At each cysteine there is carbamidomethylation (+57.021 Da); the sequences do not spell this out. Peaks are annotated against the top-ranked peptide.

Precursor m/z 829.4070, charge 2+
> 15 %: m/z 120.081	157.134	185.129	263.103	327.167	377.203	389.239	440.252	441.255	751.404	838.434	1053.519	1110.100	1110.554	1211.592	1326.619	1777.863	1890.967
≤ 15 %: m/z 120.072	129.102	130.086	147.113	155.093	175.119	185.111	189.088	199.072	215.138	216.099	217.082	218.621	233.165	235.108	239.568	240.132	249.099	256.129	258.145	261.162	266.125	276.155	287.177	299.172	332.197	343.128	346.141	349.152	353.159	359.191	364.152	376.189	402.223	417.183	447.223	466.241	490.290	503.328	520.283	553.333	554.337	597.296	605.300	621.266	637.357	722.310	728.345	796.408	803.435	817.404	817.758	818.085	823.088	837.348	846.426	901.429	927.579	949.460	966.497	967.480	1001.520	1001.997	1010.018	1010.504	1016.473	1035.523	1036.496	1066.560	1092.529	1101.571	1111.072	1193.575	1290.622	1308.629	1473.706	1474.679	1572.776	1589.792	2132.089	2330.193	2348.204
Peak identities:
y1 +K: 147.113
y2 +E: 276.155
y3 +T: 377.203
y4 +I: 490.290
y5 +F: 637.357
y6 +N: 751.404
y7 +S: 838.434
y8 +Q: 966.497
y9 +S: 1053.519
y10 +G: 1110.554
y11 +T: 1211.592
y12 +D: 1326.619
y13 +F: 1473.706
b2 +AL: 185.129
b3 +F: 332.197
b4 +D: 447.223
b6 +TG: 605.300
y1-H2O: 129.102
y1-NH3: 130.086
y2-H2O: 258.145
y3-H2O: 359.191
y8-NH3: 949.460
y9-H2O: 1035.523
y9-NH3: 1036.496
y10-H2O: 1092.529
y11-H2O: 1193.575
y11-H2O^2: 597.296
y12-H2O: 1308.629
y13-H2O^2: 728.345
a2: 157.134
int. DT-CO: 189.088
int. DT-H2O: 199.072
int. IT: 215.138
int. SQ: 216.099
int. DT: 217.082
int. LF-CO: 233.165
int. FD-CO: 235.108
int. LF: 261.162
int. FD: 263.103
int. FDT-H2O: 346.141
int. SNF: 349.152
int. FDT: 364.152
int. LFD: 376.189
immonium F: 120.081
Best hit: ALFDTGSQSNFITEK
Confidence: 99%
Lower-ranked matches: -
Chemical formula: C73H112N18O26
Intensity explained: 59%
Cleavages seen: 13 of 14
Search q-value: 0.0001
Measured neutral mass: 1656.799 Da

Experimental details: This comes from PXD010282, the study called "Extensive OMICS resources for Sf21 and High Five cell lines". Species listed for the study: Spodoptera frugiperda and Trichoplusia ni. Recorded for this sample: strain: High Five; material: cells; extract: tryptic peptides, high pH reversed-phase prefractionated; method: MaxQuant Andromeda peak list, HCD FTMS. Protease: trypsin. The software merged each recognised isotope cluster into one peak at charge 1.